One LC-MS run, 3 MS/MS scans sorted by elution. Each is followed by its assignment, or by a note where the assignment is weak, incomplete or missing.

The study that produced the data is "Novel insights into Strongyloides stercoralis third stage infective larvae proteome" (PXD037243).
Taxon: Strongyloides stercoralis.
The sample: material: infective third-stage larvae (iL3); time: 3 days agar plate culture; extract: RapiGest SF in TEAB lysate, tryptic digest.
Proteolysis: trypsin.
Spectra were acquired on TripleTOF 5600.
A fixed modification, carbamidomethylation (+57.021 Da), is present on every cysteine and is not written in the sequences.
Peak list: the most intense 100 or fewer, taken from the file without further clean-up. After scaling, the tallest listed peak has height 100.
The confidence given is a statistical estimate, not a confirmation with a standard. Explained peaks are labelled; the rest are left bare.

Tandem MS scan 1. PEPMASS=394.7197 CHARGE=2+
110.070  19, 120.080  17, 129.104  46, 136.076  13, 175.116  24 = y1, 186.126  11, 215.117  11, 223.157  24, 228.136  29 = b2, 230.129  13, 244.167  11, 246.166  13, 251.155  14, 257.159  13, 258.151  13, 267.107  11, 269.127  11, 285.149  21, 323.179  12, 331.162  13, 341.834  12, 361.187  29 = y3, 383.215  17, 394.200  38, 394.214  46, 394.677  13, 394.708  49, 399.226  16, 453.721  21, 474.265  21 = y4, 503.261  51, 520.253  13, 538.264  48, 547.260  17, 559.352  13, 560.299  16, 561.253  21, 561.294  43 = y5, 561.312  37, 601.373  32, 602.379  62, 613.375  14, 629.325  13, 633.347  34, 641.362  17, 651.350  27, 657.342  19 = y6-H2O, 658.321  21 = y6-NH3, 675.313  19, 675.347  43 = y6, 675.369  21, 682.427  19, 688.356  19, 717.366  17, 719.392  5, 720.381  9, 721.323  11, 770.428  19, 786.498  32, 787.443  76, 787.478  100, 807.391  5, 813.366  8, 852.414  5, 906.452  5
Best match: INSLGER
P(correct): 0.85
Not ruled out: none in contention
Formula: C32H57N11O12
Matched intensity: 15%
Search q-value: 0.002

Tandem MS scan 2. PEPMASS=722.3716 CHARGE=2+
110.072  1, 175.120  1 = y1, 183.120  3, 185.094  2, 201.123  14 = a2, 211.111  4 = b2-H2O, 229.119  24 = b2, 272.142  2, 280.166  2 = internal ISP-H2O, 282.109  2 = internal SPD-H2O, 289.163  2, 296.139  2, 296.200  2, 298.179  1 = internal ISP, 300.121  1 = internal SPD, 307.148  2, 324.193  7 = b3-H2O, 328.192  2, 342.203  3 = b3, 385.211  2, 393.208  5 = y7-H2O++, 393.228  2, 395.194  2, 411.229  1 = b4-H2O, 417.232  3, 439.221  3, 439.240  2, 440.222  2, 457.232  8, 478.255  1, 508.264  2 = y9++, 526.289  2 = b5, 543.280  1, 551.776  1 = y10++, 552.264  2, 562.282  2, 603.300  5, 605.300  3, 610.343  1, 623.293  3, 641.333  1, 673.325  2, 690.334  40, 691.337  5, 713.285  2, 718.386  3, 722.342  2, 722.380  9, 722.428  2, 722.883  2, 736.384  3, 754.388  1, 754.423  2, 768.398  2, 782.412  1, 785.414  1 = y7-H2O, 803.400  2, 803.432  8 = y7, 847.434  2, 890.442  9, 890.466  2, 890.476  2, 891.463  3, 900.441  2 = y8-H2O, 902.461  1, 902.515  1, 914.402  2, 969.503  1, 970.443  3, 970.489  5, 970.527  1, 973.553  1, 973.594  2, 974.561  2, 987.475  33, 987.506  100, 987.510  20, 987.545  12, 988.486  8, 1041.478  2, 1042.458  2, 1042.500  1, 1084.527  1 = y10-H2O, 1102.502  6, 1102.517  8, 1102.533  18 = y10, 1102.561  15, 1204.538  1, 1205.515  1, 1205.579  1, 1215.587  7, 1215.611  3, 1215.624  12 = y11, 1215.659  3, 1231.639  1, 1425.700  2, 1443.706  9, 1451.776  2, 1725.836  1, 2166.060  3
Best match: DLISPDDLDALTR
P(correct): 0.85
Not ruled out: none in contention
Formula: C61H102N16O24
Matched intensity: 22%
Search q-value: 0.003

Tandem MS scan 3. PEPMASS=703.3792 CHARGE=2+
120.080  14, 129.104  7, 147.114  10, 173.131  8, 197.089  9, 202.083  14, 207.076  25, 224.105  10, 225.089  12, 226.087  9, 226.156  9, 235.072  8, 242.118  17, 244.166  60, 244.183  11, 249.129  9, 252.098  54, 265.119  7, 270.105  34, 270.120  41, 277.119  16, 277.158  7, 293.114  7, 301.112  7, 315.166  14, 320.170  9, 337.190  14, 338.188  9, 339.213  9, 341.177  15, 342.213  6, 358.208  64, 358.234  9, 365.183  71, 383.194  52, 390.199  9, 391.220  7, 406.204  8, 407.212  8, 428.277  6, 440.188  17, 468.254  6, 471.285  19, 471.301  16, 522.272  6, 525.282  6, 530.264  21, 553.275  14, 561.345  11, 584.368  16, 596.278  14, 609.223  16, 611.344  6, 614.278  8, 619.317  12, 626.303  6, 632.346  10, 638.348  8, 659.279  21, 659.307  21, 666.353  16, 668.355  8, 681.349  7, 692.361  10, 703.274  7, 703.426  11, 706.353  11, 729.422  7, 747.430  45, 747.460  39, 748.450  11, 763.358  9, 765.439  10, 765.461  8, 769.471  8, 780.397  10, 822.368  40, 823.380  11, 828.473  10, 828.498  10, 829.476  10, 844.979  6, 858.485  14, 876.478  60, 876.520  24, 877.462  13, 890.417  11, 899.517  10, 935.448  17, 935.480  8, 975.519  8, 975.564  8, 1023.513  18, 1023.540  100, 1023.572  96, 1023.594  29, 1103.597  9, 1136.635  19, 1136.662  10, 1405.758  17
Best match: no reliable match